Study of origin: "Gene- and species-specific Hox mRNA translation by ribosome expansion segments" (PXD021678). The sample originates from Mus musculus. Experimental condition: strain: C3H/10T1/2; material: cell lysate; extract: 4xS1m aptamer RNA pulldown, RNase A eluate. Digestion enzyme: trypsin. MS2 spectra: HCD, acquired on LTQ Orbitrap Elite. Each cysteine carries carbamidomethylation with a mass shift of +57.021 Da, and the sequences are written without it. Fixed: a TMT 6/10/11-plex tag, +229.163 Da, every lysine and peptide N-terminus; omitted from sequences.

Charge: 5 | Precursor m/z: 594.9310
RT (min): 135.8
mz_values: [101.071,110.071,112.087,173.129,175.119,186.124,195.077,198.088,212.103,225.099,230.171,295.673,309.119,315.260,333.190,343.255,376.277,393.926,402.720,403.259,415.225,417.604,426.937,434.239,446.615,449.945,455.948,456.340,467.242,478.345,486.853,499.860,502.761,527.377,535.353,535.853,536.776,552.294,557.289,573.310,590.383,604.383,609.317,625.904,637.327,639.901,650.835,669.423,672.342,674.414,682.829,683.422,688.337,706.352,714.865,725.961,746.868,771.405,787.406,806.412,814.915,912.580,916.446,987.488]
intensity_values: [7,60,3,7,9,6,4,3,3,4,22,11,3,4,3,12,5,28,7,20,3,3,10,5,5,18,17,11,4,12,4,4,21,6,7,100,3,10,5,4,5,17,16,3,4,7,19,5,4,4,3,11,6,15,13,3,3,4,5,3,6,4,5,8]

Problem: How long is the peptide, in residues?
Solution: 23 residues.

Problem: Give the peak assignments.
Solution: 175.12: y1, 333.19: y3, 434.24: y4, 295.67: y5²⁺, 402.72: y7²⁺, 467.24: y8²⁺, 502.76: y9²⁺, 552.29: y10²⁺, 609.32: y11²⁺, 682.83: y12²⁺, 746.87: y13²⁺, 343.26: b1, 456.34: b2, 527.38: b3, 478.35: b5²⁺, 535.85: b6²⁺, 604.38: b7²⁺, 403.26: b7³⁺, 639.90: b8²⁺, 426.94: b8³⁺, 683.42: b9²⁺, 455.95: b9³⁺, 573.31: y5-NH3, 688.34: y6-NH3, 787.41: y7-NH3, 916.45: y8-NH3, 987.49: y9-NH3, 650.84: y12-CH4SO²⁺, 714.87: y13-CH4SO²⁺, 674.41: b9-H2O²⁺, 315.26: a1, 101.07: imm Q, 110.07: imm H, 112.09: imm R-NH3, 230.17: cleaved tag

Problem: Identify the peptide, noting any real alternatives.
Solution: IIAAKDHASIQM[+15.9949]NVAEVDRTTGR 99%

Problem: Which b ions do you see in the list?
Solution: b1, b2, b3, b5, b6, b7, b8 and b9.